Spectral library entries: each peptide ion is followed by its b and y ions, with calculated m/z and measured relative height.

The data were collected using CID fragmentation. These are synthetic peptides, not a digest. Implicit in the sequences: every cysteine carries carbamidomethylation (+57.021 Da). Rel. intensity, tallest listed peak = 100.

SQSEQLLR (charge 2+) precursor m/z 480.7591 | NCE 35
175.119|7 "y1"
216.098|30 "b2"
288.203|10 "y2"
303.130|4 "b3"
401.287|5 "y3"
432.173|3 "b4"
437.243|2 "y7 2+"
529.346|9 "y4"
560.231|2 "b5"
658.388|14 "y5"
673.315|5 "b6"
745.420|100 "y6"
786.399|7 "b7"

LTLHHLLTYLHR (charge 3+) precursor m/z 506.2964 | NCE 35
156.593|2 "y2 2+"
175.119|10 "y1"
213.135|5 "y3 2+"
215.139|19 "b2"
233.145|6 "b4 2+"
294.666|17 "y4 2+"
301.674|2 "b5 2+"
312.178|20 "y2"
328.223|2 "b3"
345.190|27 "y5 2+"
358.216|35 "b6 2+"
401.732|13 "y6 2+"
414.758|79 "b7 2+"
425.262|38 "y3"
458.274|19 "y7 2+"
465.282|42 "b4"
526.804|36 "y8 2+"
546.814|14 "b9 2+"
588.325|47 "y4"
595.333|41 "y9 2+"
602.341|23 "b5"
603.356|21 "b10 2+"
651.875|89 "y10 2+"
671.885|14 "b11 2+"
689.373|100 "y5"
702.399|91 "y11 2+"
715.425|26 "b6"
802.457|21 "y6"
828.509|10 "b7"
915.541|6 "y7"
929.557|4 "b8"
1052.600|6 "y8"
1092.620|2 "b9"

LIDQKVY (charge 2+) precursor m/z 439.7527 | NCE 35
182.081|14 "y1"
227.175|28 "b2"
281.150|1 "y2"
342.202|4 "b3"
349.216|2 "b6 2+"
383.211|5 "y6 2+"
409.245|3 "y3"
537.303|8 "y4"
598.356|3 "b5"
652.330|100 "y5"
697.424|27 "b6"
765.414|5 "y6"

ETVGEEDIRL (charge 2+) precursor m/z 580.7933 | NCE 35
231.098|6 "b2"
288.203|62 "y2"
330.166|3 "b3"
387.187|3 "b4"
401.287|35 "y3"
416.214|5 "y7 2+"
465.748|67 "y8 2+"
515.246|61 "b9 2+"
516.230|54 "b5"
645.273|100 "b6"
760.300|12 "b7"
774.399|18 "y6"
831.421|75 "y7"
873.384|7 "b8"
930.489|21 "y8"

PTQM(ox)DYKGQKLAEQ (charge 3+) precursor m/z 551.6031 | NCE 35
199.108|2 "b2"
276.119|1 "y2"
327.166|2 "b3"
347.156|1 "y3"
358.701|1 "y6 2+"
387.211|2 "y7 2+"
440.697|1 "b7 2+"
451.259|5 "y8 2+"
460.240|4 "y4"
469.208|4 "b8 2+"
474.202|3 "b4"
533.237|100 "b9 2+"
588.335|2 "y5"
589.229|48 "b5"
590.304|15 "y10 2+"
597.285|3 "b10 2+"
653.827|5 "b11 2+"
663.822|5 "y11 2+"
689.345|8 "b12 2+"
716.394|2 "y6"
727.851|9 "y12 2+"
752.292|9 "b6"
753.867|30 "b13 2+"
773.415|13 "y7"
778.375|17 "y13 2+"
880.387|2 "b7"
901.510|1 "y8"

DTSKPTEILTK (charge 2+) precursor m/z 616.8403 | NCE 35
217.082|1 "b2"
248.160|6 "y2"
352.713|1 "y6 2+"
361.245|5 "y3"
432.209|2 "b4"
465.287|8 "y8 2+"
474.329|11 "y4"
508.803|13 "y9 2+"
543.787|2 "b10 2+"
559.327|37 "y10 2+"
603.371|1 "y5"
704.419|2 "y6"
759.352|7 "b7"
801.472|100 "y7"
872.436|5 "b8"
929.567|5 "y8"
985.520|9 "b9"
1016.599|5 "y9"
1086.568|5 "b10"

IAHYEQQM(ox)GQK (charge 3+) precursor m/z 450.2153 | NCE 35
147.113|11 "y1"
185.128|3 "b2"
240.118|8 "y4 2+"
304.147|14 "y5 2+"
307.650|14 "b5 2+"
322.187|11 "b3"
332.193|57 "y3"
368.176|16 "y6 2+"
371.680|100 "b6 2+"
432.698|65 "y7 2+"
435.709|68 "b7 2+"
479.228|78 "y4"
485.251|8 "b4"
509.227|49 "b8 2+"
514.229|11 "y8 2+"
537.737|19 "b9 2+"
582.759|22 "y9 2+"
601.767|68 "b10 2+"
607.287|49 "y5"
614.293|32 "b5"
618.277|57 "y10 2+"
735.345|3 "y6"
742.352|19 "b6"
870.410|5 "b7"

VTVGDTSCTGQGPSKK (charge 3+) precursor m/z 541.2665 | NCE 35
201.123|5 "b2"
575.780|3 "y11 2+"
633.293|3 "y12 2+"
661.804|18 "y13 2+"
711.338|100 "y14 2+"
761.862|16 "y15 2+"

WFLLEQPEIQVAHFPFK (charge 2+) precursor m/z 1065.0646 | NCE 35
334.155|4 "b2"
391.234|11 "y3"
447.239|9 "b3"
538.302|10 "y4"
560.323|3 "b4"
656.856|1 "y11 2+"
675.361|6 "y5"
689.366|8 "b5"
720.885|1 "y12 2+"
746.398|10 "y6"
785.407|4 "y13 2+"
817.424|15 "b6"
841.949|14 "y14 2+"
845.467|7 "y7"
898.491|20 "y15 2+"
972.025|4 "y16 2+"
973.525|11 "y8"
992.012|3 "b16 2+"
1043.520|4 "b8"
1086.609|5 "y9"
1156.604|3 "b9"
1215.652|4 "y10"
1284.662|2 "b10"
1312.705|100 "y11"
1383.731|3 "b11"
1440.763|19 "y12"
1454.768|2 "b12"
1569.806|17 "y13"
1591.827|10 "b13"
1682.890|5 "y14"
1738.895|13 "b14"
1795.974|1 "y15"

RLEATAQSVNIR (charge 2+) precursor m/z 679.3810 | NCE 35
270.192|10 "b2"
288.203|7 "y2"
385.711|17 "b7 2+"
399.235|38 "b3"
402.246|7 "y3"
429.227|7 "b8 2+"
470.272|14 "b4"
501.314|7 "y4"
535.783|7 "b10 2+"
571.320|17 "b5"
588.346|14 "y5"
592.325|10 "b11 2+"
642.357|24 "b6"
716.405|14 "y6"
770.416|38 "b7"
787.442|24 "y7"
857.448|24 "b8"
888.490|24 "y8"
956.516|41 "b9"
959.527|100 "y9"
1070.559|59 "b10"
1088.569|34 "y10"
1183.643|38 "b11"
1201.654|52 "y11"

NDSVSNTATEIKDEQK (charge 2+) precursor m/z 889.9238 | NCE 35
519.241|5 "y4"
647.336|7 "y5"
682.339|4 "y12 2+"
718.300|1 "b7"
731.873|5 "y13 2+"
760.420|6 "y6"
775.389|17 "y14 2+"
789.337|100 "b8"
816.871|1 "b15 2+"
832.902|9 "y15 2+"
990.510|7 "y8"
1019.428|1 "b10"
1061.547|7 "y9"
1132.512|2 "b11"
1162.595|6 "y10"
1276.638|4 "y11"
1363.670|10 "y12"
1375.634|4 "b13"
1504.676|5 "b14"
1632.735|2 "b15"

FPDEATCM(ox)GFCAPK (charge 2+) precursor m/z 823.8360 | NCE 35
244.166|19 "y2"
245.128|5 "b2"
315.203|15 "y3"
360.155|20 "b3"
413.683|19 "y7 2+"
475.233|27 "y4"
489.198|25 "b4"
493.698|2 "y8 2+"
544.222|5 "y9 2+"
560.235|23 "b5"
579.741|3 "y10 2+"
622.302|13 "y5"
644.262|9 "y11 2+"
661.283|12 "b6"
679.323|51 "y6"
701.775|7 "y12 2+"
750.302|65 "y13 2+"
826.359|2 "y7"
968.349|9 "b8"
986.389|63 "y8"
1025.370|8 "b9"
1087.437|100 "y9"
1158.474|61 "y10"
1172.439|11 "b10"
1287.517|24 "y11"
1332.469|11 "b11"
1402.544|28 "y12"
1403.506|57 "b12"
1500.559|1 "b13"

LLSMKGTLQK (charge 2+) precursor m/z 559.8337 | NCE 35
227.175|18 "b2"
275.171|3 "y2"
314.207|16 "b3"
315.686|2 "b6 2+"
337.713|4 "y6 2+"
388.255|4 "y3"
403.234|4 "y7 2+"
422.752|3 "b8 2+"
445.248|6 "b4"
446.750|100 "y8 2+"
486.781|6 "b9 2+"
489.303|7 "y4"
503.292|69 "y9 2+"
546.325|50 "y5"
573.343|4 "b5"
630.364|3 "b6"
674.420|31 "y6"
731.412|7 "b7"
805.460|18 "y7"
844.496|13 "b8"
892.492|83 "y8"
972.555|32 "b9"
1005.576|2 "y9"

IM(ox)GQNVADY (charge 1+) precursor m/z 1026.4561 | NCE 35
446.207|8 "b4"
560.250|12 "b5"
581.257|4 "y5"
659.318|56 "b6"
709.315|2 "y6"
730.355|46 "b7"
766.337|21 "y7"
845.382|100 "b8"
913.372|4 "y8"